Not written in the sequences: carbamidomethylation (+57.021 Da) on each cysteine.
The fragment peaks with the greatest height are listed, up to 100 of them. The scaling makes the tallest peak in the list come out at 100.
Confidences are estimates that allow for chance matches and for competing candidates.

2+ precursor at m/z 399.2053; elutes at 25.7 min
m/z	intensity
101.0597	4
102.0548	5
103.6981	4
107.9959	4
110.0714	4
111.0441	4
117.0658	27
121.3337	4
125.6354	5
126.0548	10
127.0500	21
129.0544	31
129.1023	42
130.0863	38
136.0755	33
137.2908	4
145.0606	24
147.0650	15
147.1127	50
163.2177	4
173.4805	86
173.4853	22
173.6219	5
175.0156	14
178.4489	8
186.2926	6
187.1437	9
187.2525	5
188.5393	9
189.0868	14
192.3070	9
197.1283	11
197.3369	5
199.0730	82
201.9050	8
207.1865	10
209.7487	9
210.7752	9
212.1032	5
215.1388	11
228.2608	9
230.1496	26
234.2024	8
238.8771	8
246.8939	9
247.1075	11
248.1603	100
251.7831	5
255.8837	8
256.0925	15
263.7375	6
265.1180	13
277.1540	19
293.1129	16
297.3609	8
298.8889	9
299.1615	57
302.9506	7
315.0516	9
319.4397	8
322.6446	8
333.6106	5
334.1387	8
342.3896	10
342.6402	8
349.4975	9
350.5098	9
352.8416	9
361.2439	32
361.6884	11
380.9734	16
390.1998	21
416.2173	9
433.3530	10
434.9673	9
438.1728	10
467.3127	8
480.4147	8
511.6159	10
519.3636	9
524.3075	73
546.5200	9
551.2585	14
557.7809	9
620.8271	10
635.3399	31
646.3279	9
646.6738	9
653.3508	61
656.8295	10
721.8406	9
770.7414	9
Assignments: 102.0548 is E immonium, 117.0658 is a2, 127.0500 is b2-H2O, 129.1023 is y1-H2O, 130.0863 is y1-NH3, 136.0755 is Y immonium, 145.0606 is b2, 147.1127 is y1, 230.1496 is y2-H2O, 248.1603 is y2, 256.0925 is b3-H2O, 361.2439 is y3, 361.6884 is y6-H2O++, 390.1998 is precursor-H2O++, 524.3075 is y4, 635.3399 is y5-H2O, 653.3508 is y5
Candidates:
* GSEYLTK (confident, 99%)
Elemental formula: C35H56N8O13; Theoretical neutral mass: 796.3967 Da; Matched intensity: 41%; Cleavages seen: 5 of 6; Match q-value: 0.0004; Source protein: protein disulfide-isomerase (CHLRE_01g033550v5, A8HQT1); Protein positions: 210-216; Observed mass: 796.396 Da; Order not fixed by the main ion series: G1-S2

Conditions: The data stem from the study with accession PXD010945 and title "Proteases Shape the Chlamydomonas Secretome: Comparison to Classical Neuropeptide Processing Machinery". Sample source (organism): Chlamydomonas reinhardtii. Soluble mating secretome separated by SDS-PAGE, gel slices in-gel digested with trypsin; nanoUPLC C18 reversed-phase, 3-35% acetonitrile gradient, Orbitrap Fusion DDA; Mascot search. Recorded for this sample: material: soluble secretome of mating gametes; extract: SDS-PAGE gel slice, tryptic digest. The proteins were cleaved with trypsin. The instrument was Orbitrap Fusion, and the fragmentation method was HCD.